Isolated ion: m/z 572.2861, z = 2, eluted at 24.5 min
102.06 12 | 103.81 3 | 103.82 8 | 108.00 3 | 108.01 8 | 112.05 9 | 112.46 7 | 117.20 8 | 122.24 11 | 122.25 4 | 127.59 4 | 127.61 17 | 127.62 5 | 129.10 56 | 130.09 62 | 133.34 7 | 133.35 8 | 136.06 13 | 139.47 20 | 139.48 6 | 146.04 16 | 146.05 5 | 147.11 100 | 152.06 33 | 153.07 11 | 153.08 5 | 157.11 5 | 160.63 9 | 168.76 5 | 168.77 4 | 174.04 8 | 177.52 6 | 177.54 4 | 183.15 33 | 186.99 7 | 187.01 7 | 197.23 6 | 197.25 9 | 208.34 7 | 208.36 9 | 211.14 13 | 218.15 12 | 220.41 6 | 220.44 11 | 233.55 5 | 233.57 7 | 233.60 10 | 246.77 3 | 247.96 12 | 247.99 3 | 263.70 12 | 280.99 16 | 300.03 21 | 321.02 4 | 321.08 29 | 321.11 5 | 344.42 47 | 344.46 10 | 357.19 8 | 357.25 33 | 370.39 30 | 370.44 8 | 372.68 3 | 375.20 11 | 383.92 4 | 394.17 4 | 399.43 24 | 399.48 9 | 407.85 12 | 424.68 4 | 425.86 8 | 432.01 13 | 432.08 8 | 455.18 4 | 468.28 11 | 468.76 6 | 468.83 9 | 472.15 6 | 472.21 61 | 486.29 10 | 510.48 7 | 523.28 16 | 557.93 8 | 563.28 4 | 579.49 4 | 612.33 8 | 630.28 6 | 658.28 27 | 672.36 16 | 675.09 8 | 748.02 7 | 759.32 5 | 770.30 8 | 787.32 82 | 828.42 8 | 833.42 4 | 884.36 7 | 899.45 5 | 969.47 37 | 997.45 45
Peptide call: RAEN[Deamidated]GEEPIK
Conf.: firm
Molecular formula: C47H78N14O19
Calculated monoisotopic mass: 1142.5568 Da
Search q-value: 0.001
Protein match: Septum site-determining protein MinD (minD, P0AEZ5)
Protein positions: 166-175
Precursor neutral mass: 1142.558 Da
What each peak is:
mz,ion
102.06,Imm-E
129.10,y1-18
130.09,y1-17
147.11,y1
357.19,b3
357.25,y3
394.17,b7^2
468.28,y4-18
472.21,b4
486.29,y4
563.28,precursor-18^2
630.28,a6
658.28,b6
672.36,y6
759.32,a7
770.30,b7-17
787.32,b7
969.47,a9
997.45,b9

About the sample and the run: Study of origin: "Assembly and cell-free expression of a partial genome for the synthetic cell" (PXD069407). A multicistronic plasmid carrying several genes relevant to a synthetic cell, forming a partial minimal genome, was expressed in the recombinant PURE cell-free system. Sample conditions: material: cell-free expression reaction (PURE system); time: 16 h at 37 °C; extract: tryptic digest. Digestion enzyme: trypsin. Tandem mass spectra were obtained on Q Exactive.